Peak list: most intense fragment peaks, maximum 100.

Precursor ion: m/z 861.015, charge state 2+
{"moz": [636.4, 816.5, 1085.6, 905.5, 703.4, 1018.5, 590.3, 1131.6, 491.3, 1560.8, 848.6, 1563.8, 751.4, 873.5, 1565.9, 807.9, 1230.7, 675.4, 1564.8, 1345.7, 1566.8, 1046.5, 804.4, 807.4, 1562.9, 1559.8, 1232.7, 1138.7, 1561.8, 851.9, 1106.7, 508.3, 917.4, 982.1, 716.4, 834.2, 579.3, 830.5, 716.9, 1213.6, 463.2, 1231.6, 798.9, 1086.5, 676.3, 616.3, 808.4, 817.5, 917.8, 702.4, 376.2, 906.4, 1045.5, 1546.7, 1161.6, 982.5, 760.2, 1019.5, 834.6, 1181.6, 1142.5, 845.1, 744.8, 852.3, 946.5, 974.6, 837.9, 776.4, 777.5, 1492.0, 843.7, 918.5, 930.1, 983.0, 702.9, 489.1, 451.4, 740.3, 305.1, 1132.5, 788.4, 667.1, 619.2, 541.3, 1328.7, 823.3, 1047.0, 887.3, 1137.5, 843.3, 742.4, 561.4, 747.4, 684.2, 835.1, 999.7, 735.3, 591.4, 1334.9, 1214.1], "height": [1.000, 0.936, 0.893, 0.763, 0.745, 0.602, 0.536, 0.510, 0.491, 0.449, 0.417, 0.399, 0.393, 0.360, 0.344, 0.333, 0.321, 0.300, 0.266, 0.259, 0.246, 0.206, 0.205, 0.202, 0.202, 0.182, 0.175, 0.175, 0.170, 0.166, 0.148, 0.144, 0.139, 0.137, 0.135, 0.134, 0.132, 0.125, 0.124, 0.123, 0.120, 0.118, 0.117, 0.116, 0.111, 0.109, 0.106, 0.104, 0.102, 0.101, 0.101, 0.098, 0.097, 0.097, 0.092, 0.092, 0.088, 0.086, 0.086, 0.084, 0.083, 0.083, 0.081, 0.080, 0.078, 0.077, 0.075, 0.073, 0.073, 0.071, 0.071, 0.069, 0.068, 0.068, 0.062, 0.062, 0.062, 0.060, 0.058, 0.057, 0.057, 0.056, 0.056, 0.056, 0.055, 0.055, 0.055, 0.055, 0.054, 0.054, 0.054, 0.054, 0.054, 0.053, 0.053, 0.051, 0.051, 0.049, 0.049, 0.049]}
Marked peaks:
y5++ 376.2
y1+ 451.4
a1+ 463.2
b1+ 491.3
y2+ 508.3
y3-H2O+ 561.4
y3+ 579.3
b2+ 590.3
b2+ isotope 591.4
y4+ 636.4
a3+ 675.4
b3+ 703.4
y5+ 751.4
a4+ 788.4
b4+ 816.5
b4+ isotope 817.5
y6-H2O+ 830.5
y6+ 848.6
parent-H2O++ 851.9
b5+ 873.5
y7+ 905.5
y7+ isotope 906.4
y8+ 1018.5
y8+ isotope 1019.5
b7+ 1085.6
b7+ isotope 1086.5
y9+ 1131.6
y9+ isotope 1132.5
b8+ 1142.5
y10+ 1230.7
y10+ isotope 1231.6
Peptide candidates:
1) (+304.21)-WVILGPN(+0.98)GAGK(+304.21) [99%]
Molecular formula: C68[13C]14H131N15[15N]4O20 | Matched intensity: 55% | Bond coverage: 10 of 10 | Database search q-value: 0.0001 | Stretches of unproven order: none

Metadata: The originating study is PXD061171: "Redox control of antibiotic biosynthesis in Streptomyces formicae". The sample comes from Streptomyces formicae. The sample: material: whole-cell biomass; medium: SFM agar; time: 5 days growth. Proteins were subjected to digestion with trypsin. MS instrument: Orbitrap Eclipse | fragmentation: CID. Fragment tolerance: 0.5 m/z.